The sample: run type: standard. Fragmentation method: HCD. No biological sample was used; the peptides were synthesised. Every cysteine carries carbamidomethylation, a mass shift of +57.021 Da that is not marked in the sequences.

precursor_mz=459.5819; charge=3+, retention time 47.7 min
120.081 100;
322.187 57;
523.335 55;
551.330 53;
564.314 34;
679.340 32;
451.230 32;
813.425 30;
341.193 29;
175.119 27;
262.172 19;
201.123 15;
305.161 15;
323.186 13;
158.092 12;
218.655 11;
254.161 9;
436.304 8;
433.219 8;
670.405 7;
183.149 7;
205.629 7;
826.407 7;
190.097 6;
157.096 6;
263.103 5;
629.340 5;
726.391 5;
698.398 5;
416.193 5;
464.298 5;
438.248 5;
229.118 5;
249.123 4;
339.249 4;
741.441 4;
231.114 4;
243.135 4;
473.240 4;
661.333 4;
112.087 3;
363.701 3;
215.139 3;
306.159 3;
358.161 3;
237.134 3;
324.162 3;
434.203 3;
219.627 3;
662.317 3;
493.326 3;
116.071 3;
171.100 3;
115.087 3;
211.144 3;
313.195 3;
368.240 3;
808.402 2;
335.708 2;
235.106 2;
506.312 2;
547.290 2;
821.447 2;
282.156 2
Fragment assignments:
112.087  imm(R-17)
120.081  imm(F)
157.096  a2
158.092  y1-17
171.100  b3^2
175.119  y1
183.149  int. PI-28
201.123  int. DL-28
211.144  int. PI
215.139  int. LE-28
219.627  b4^2
229.118  int. DL
235.106  int. FD-28
243.135  int. LE
254.161  int. PR
263.103  int. FD
305.161  y2-17
313.195  a3
322.187  y2
323.186  b3-18
341.193  b3
358.161  int. DLE
433.219  y3-18
434.203  y3-17
438.248  b4
451.230  y3
464.298  int. PRPI
473.240  int. PIFD
523.335  a5
547.290  y4-17
551.330  b5
564.314  y4
661.333  y5-18
662.317  y5-17
670.405  a6
679.340  y5
698.398  b6
726.391  int. PRPIFD
808.402  y6-18
813.425  b7
826.407  y6
First choice: SPRPIFDLEFR (prob. 0.99)
Modifications: none
Elemental formula: C64H97N17O17
Calculated monoisotopic mass: 1375.7248 Da
Intensity explained: 85%
Backbone bonds with an ion: 8 of 10
Measured neutral mass: 1375.724 Da
Residues whose order the peaks leave open: S1-R3